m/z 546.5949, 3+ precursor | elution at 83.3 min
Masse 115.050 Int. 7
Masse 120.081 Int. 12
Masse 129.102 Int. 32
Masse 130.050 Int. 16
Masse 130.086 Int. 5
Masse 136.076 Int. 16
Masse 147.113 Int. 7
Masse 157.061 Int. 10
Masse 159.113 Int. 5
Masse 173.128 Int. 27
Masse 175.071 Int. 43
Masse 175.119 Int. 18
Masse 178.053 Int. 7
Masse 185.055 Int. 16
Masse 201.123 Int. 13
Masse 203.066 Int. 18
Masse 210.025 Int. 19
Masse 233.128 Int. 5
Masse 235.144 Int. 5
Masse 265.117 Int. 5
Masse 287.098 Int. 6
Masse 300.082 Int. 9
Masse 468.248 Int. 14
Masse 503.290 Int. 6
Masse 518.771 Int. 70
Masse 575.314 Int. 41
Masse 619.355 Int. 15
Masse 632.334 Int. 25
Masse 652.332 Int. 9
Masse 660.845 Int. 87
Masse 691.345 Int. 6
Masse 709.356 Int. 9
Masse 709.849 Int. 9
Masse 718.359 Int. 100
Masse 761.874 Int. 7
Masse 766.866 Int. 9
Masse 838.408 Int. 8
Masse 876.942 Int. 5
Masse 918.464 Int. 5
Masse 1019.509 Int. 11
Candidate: DSDGNITC[+57.0215]RPIFSR (0.99)
Mods: carbamidomethylation on C8
Calculated monoisotopic mass: 1636.7628 Da
Matched intensity: 71%
Cleavages seen: 9 of 13
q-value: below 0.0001
Observed mass: 1636.763 Da
Fragment assignments:
Masse 115.050 Int. 7 [none]
Masse 120.081 Int. 12 [Imm-F]
Masse 129.102 Int. 32 [none]
Masse 130.050 Int. 16 [none]
Masse 130.086 Int. 5 [none]
Masse 136.076 Int. 16 [none]
Masse 147.113 Int. 7 [none]
Masse 157.061 Int. 10 [none]
Masse 159.113 Int. 5 [none]
Masse 173.128 Int. 27 [none]
Masse 175.071 Int. 43 [a2]
Masse 175.119 Int. 18 [y1]
Masse 178.053 Int. 7 [none]
Masse 185.055 Int. 16 [b2-H2O]
Masse 201.123 Int. 13 [none]
Masse 203.066 Int. 18 [b2]
Masse 210.025 Int. 19 [none]
Masse 233.128 Int. 5 [none]
Masse 235.144 Int. 5 [none]
Masse 265.117 Int. 5 [none]
Masse 287.098 Int. 6 [int(DGN)]
Masse 300.082 Int. 9 [b3-H2O]
Masse 468.248 Int. 14 [y7^2]
Masse 503.290 Int. 6 [none]
Masse 518.771 Int. 70 [y8^2]
Masse 575.314 Int. 41 [y9^2]
Masse 619.355 Int. 15 [y5]
Masse 632.334 Int. 25 [y10^2]
Masse 652.332 Int. 9 [y11-NH3^2]
Masse 660.845 Int. 87 [y11^2]
Masse 691.345 Int. 6 [none]
Masse 709.356 Int. 9 [y12-H2O^2]
Masse 709.849 Int. 9 [y12-NH3^2]
Masse 718.359 Int. 100 [y12^2]
Masse 761.874 Int. 7 [y13^2]
Masse 766.866 Int. 9 [none]
Masse 838.408 Int. 8 [none]
Masse 876.942 Int. 5 [none]
Masse 918.464 Int. 5 [y7-NH3]
Masse 1019.509 Int. 11 [y8-NH3]

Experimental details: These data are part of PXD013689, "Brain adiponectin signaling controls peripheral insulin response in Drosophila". Taxon: Drosophila melanogaster. Recorded for this sample: material: whole larvae lysate; extract: anti-Myc immunoprecipitation. The sample was digested using trypsin. The data come from Q Exactive.